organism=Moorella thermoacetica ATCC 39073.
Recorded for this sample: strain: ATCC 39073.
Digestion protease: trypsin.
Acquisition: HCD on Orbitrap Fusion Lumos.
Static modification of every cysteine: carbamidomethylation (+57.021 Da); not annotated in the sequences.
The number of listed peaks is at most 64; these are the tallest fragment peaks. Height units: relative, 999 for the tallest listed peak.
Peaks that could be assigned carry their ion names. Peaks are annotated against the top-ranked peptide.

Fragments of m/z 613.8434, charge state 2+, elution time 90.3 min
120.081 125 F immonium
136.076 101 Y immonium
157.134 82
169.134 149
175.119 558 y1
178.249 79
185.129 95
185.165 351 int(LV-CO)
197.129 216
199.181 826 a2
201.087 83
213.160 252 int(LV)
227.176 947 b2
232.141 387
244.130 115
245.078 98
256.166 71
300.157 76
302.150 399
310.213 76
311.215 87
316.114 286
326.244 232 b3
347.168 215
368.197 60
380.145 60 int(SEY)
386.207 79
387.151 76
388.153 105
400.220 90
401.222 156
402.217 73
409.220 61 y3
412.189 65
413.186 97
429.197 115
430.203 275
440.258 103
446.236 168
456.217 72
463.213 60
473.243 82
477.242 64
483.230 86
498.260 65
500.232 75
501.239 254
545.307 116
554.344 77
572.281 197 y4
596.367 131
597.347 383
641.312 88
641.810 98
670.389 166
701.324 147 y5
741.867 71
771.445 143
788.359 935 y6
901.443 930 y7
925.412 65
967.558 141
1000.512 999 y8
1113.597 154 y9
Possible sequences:
1. ILVISEYFSR (confidence 0.99)
Modified residues: none
Elemental formula: C58H91N13O16
Monoisotopic mass: 1225.6707 Da
Backbone bonds with an ion: 8 of 9
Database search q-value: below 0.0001
Protein: Glycosyltransferase subfamily 4-like N-terminal domain-containing protein (Moth_0664, Q2RKP9)
Position in protein: 8-17
Species: Moorella thermoacetica
Measured neutral mass: 1225.672 Da
Residues the ladder does not order: F8-S9